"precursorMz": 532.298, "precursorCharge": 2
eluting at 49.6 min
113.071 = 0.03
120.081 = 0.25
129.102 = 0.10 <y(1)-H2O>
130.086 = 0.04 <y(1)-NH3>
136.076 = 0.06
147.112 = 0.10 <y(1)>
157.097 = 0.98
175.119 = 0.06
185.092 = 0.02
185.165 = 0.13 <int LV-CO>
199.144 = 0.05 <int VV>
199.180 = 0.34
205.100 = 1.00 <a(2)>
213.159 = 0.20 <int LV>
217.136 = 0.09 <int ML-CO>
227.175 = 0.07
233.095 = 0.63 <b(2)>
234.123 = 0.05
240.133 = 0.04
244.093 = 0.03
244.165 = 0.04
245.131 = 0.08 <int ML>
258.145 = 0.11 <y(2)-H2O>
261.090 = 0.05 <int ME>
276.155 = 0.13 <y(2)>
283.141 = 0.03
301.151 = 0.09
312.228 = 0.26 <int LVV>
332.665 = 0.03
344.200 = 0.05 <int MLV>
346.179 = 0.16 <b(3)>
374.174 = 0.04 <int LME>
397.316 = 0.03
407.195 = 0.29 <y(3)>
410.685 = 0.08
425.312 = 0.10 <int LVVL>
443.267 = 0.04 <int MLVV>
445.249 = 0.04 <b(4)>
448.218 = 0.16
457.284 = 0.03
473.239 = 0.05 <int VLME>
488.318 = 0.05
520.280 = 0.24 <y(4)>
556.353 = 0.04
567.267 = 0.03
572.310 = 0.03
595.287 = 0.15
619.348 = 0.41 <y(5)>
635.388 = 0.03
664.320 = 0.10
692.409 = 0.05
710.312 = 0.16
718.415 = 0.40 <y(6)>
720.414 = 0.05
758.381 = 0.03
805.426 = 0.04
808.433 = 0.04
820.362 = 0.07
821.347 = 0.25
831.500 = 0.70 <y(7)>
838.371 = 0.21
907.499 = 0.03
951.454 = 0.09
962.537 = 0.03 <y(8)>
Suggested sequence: TMLVVLMEK (confident)
Calculated mass: 1062.5817 Da
Cleavages seen: 8 of 8
Protein's organism: Homo sapiens
Observed mass: 1062.581 Da

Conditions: Organism(s): Homo sapiens. The method of fragmentation was HCD.